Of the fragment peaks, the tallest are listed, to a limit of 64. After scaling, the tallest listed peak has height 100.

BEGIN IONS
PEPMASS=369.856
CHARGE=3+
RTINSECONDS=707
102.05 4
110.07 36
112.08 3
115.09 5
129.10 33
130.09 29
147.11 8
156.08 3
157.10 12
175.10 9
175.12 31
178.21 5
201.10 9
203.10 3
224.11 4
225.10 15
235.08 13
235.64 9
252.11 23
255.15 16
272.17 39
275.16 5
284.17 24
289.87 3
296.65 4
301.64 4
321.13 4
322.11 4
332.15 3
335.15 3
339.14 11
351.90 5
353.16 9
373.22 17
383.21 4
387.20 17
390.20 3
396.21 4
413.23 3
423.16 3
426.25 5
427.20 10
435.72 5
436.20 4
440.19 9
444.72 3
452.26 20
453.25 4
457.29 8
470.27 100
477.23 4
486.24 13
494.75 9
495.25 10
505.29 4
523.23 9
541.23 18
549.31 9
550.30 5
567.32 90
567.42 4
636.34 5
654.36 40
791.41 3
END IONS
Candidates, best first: {"TTNHSPPTPR": "confident"}
PTMs: none
Elemental formula: C46H74N16O16
Calculated monoisotopic mass: 1106.5469 Da
Share of listed intensity explained: 74%
Bond coverage: 8 of 9
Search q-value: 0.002
Neutral mass: 1106.546 Da
Fragment ions: y1 (175.12), y2 (272.17), y3 (373.22), y4 (470.27), y4++ (235.64), y5 (567.32), y5++ (284.17), y6 (654.36), y7 (791.41), y7++ (396.21), b2 (203.10), b5 (541.23), y2-NH3 (255.15), y4-H2O (452.26), y5-H2O (549.31), y5-NH3 (550.30), y5-H2O++ (275.16), y6-H2O (636.34), y7-H2O++ (387.20), y8-NH3++ (444.72), y9-H2O++ (494.75), y9-NH3++ (495.25), b5-H2O (523.23), a2 (175.10), int(NH-CO) (224.11), int(HS) (225.10), int(NH) (252.11), int(NHS-H2O) (321.13), int(TNH-H2O) (335.15), int(NHS) (339.14), int(TNH) (353.16), int(TNHS) (440.19), imm. H (110.07)

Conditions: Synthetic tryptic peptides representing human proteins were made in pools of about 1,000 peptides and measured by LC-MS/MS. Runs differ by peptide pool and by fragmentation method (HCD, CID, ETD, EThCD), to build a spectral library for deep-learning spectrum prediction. The sample: run type: standard; material: synthetic tryptic peptide pool. Instrument and fragmentation method: Orbitrap Fusion ETD, HCD. Origin: chemical peptide synthesis.